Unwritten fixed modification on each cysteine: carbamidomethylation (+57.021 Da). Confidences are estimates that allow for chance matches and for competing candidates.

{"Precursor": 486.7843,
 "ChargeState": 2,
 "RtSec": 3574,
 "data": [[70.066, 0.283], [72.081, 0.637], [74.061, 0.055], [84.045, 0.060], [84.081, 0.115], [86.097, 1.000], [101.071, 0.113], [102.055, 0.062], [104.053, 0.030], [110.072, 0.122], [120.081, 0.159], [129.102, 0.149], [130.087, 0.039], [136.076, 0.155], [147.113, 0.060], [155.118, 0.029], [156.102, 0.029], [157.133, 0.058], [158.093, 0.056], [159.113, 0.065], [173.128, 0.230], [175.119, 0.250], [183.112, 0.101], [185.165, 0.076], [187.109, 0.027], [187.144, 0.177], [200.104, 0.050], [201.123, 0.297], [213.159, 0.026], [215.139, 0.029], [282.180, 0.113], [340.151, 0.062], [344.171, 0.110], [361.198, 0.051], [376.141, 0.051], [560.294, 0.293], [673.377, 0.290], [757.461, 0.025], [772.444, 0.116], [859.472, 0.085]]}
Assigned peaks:
y1 +R: 175.12
y2 +W: 361.20
y4 +AQ: 560.29
y5 +L: 673.38
y6 +V: 772.44
y7 +S: 859.47
b2 +LS: 201.12
y1-NH3: 158.09
y2-NH3: 344.17
b2-H2O: 183.11
b3-H2O: 282.18
a2: 173.13
int(SV-CO): 159.11
int(VL-CO): 185.17
int(SV): 187.11
int(AQ): 200.10
int(VL): 213.16
Imm-V: 72.08
Imm-Q-NH3: 84.05
Imm-L/I: 86.10
Imm-Q: 101.07
Candidate: LSVLAQWR [very strong]
Calculated mass: 971.5553 Da | Bond coverage: 6 of 7 | Measured neutral mass: 971.554 Da

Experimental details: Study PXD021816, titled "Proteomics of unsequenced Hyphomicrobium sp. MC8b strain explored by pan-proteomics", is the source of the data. organism=Hyphomicrobium sp. MC8b. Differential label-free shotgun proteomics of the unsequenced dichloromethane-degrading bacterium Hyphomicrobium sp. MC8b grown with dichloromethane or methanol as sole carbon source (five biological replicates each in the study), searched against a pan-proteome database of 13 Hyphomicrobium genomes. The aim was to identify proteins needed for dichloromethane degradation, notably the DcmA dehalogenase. Recorded for this sample: strain: MC8b; material: cells; medium: mineral minimal medium; time: exponential phase; genome: PRJEB40967. The protease here was trypsin. Tandem mass spectra were obtained on Q Exactive HF.